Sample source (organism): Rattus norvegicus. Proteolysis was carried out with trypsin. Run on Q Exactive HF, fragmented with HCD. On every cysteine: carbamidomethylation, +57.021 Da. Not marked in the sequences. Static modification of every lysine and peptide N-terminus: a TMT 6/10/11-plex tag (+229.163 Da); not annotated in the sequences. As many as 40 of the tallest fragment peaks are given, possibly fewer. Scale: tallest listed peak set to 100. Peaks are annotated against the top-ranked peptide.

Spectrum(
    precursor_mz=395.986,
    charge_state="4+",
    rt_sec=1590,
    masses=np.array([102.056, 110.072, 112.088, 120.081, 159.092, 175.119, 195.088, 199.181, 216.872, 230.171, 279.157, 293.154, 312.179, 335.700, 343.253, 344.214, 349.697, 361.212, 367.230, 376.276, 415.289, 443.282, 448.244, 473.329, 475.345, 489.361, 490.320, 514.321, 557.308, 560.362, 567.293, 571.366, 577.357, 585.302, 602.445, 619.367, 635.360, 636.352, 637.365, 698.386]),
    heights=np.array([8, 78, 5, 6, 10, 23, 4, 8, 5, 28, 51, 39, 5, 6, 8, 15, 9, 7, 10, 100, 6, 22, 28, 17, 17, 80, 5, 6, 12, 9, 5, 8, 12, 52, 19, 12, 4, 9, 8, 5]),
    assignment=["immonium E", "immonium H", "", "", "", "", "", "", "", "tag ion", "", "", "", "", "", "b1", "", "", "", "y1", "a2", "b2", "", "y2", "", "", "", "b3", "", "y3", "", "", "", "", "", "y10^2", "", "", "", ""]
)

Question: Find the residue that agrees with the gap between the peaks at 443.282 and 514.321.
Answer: It works out to 71.039, which fits alanine (A) (residue mass 71.037).

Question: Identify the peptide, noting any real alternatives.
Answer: NVAEALGHSPK - 99%

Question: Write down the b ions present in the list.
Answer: b1, b2 and b3.

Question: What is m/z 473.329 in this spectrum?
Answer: The ion observed at m/z 473.329 is y2. It represents the last 2 residues (PK), charge 1+.